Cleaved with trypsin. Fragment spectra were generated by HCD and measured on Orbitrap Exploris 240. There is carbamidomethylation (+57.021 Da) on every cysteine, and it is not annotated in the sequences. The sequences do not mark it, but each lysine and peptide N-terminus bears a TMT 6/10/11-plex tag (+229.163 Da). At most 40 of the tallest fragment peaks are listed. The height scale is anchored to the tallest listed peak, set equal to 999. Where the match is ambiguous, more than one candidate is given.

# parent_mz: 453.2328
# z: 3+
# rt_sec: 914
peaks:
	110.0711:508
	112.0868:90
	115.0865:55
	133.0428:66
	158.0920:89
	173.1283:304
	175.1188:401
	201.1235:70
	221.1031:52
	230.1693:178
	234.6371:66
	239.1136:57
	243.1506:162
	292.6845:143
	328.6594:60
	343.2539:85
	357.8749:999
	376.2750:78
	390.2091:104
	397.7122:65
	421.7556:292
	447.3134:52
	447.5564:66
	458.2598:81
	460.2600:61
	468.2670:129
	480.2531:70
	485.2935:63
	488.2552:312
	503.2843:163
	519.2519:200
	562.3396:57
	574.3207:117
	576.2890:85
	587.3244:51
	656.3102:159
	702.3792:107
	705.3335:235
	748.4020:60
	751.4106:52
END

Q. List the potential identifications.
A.
1. ICAQHEQSR (99%)

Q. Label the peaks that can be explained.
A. 110.0711 = imm. H, 112.0868 = imm. R-NH3, 133.0428 = imm. C(cam), 158.0920 = y1-NH3, 175.1188 = y1, 230.1693 = intact tag, 328.6594 = y5²⁺, 343.2539 = b1, 390.2091 = y3, 447.5564 = p-NH3³⁺, 503.2843 = b2, 519.2519 = y4, 574.3207 = b3, 656.3102 = y5, 702.3792 = b4